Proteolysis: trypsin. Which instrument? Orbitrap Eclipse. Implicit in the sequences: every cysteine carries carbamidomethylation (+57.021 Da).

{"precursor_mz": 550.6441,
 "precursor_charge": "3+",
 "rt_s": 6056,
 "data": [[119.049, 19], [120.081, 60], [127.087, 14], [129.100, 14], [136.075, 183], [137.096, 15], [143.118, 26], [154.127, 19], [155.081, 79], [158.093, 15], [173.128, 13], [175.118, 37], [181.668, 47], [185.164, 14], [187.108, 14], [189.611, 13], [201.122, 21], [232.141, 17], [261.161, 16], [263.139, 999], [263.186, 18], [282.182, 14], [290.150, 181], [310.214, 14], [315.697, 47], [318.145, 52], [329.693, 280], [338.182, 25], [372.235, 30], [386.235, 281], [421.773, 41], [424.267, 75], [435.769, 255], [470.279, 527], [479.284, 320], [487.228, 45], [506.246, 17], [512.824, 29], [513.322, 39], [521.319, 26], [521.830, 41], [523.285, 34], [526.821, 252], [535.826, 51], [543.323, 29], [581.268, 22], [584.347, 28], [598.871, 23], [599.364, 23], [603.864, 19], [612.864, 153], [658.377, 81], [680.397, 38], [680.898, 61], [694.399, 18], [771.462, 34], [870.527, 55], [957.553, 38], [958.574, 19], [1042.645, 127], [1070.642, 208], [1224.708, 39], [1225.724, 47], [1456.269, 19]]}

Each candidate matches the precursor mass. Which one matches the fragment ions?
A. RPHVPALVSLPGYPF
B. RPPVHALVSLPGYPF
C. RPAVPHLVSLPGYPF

RPAVPHLVSLPGYPF, choice C.

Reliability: 0.99
Peak annotations:
immonium F: 120.081
int. PG-CO: 127.087
immonium Y: 136.075
int. PG: 155.081
int. SL-CO: 173.128
int. VS: 187.108
int. SL: 201.122
b5++: 261.161
y2+: 263.139
int. PGY: 318.145
b6++: 329.693
b7++: 386.235
b4+: 424.267
b8++: 435.769
b9-H2O++: 470.279
b9++: 479.284
b5+: 521.319
b10-H2O++: 526.821
b10++: 535.826
b11++: 584.347
b12-H2O++: 603.864
b12++: 612.864
b6+: 658.377
b13++: 694.399
b7+: 771.462
b8+: 870.527
b9+: 957.553
a10+: 1042.645
b10+: 1070.642